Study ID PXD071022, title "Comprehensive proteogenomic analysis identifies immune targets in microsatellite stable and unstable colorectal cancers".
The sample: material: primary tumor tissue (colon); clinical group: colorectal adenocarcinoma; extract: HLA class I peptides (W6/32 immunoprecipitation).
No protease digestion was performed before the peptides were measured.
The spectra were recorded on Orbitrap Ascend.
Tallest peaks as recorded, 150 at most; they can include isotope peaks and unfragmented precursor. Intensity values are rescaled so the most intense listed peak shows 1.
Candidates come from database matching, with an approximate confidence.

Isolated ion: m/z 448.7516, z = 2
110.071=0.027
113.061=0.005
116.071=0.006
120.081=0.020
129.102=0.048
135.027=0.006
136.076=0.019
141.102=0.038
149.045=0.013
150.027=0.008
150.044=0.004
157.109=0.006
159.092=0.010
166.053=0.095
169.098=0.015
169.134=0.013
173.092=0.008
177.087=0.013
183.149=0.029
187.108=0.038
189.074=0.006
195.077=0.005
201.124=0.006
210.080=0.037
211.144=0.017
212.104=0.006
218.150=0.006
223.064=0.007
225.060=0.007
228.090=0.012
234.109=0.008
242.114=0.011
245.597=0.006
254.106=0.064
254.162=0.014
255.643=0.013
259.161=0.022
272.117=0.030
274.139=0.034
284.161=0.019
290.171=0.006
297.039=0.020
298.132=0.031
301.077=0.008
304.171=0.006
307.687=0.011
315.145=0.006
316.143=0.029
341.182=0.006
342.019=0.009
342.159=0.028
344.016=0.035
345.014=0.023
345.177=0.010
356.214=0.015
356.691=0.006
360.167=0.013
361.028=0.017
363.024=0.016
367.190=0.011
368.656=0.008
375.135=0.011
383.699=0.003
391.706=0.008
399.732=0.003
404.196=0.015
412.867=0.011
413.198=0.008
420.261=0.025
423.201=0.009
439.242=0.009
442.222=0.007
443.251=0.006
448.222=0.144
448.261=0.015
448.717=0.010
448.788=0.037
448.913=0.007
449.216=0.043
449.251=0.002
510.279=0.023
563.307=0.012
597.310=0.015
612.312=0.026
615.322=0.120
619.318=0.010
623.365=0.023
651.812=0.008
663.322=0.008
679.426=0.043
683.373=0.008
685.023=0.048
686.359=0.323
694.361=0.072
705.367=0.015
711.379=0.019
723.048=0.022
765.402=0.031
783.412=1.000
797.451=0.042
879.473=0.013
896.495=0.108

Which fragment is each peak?
177.087 [y2 +SA], 274.139 [y3 +P], 345.177 [y4 +A], 615.322 [y6 +NR], 686.359 [y7 +A], 783.412 [y8 +P], 211.144 [b2 +LP], 623.365 [b6], 597.310 [y6-18], 765.402 [y8-18], 383.699 [y8-17^2], 183.149 [a2], 896.495 [parent], 141.102 [int PA-28], 169.098 [int PA], 439.242 [int PANR], 510.279 [int PANRA]

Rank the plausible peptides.
LPANRAPSA
Match confidence: 99%